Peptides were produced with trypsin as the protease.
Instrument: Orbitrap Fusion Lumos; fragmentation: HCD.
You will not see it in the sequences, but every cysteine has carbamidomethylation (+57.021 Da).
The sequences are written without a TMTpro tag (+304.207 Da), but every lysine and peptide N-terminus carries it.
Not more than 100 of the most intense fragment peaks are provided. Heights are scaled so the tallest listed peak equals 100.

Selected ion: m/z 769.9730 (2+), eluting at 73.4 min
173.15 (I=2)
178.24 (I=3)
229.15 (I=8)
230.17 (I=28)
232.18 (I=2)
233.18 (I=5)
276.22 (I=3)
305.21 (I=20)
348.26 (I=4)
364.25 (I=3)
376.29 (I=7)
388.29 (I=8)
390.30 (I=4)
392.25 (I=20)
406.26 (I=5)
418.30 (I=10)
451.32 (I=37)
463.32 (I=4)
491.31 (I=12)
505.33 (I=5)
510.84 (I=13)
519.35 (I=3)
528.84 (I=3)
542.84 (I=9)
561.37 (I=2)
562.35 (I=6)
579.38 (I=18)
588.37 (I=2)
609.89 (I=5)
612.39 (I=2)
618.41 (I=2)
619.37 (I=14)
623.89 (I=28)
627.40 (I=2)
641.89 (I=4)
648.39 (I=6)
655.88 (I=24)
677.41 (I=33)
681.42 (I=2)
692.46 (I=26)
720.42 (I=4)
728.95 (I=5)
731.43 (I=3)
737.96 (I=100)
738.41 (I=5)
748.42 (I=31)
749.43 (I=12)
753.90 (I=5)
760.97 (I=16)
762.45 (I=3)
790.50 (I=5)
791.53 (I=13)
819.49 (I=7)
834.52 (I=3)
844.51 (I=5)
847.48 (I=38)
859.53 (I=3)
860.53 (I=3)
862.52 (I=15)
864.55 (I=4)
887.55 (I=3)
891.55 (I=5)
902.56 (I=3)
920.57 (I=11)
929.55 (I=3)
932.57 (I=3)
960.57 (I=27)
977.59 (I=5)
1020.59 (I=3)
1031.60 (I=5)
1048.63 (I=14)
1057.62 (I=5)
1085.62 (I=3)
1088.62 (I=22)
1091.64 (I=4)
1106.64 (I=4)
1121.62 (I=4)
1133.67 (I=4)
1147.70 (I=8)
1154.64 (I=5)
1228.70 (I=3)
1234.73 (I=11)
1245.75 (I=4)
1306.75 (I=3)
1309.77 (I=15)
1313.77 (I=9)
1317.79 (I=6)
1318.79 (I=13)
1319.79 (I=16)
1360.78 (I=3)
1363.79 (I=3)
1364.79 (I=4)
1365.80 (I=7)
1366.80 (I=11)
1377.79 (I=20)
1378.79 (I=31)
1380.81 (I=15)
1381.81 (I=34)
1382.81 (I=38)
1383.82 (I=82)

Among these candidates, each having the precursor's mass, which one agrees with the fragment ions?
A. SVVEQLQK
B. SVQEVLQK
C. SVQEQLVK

Candidate B.

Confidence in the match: very high, 99%
Annotated peaks:
305.21 → whole tag
364.25 → a1
392.25 → b1
451.32 → y1
463.32 → a2
491.31 → b2
561.37 → y2-H2O
562.35 → y2-NH3
579.38 → y2
619.37 → b3
692.46 → y3
720.42 → a4
748.42 → b4
760.97 → prec-H2O^2
791.53 → y4
819.49 → a5
847.48 → b5
902.56 → y5-H2O
920.57 → y5
932.57 → a6
960.57 → b6
1031.60 → y6-NH3
1048.63 → y6
1088.62 → b7
1147.70 → y7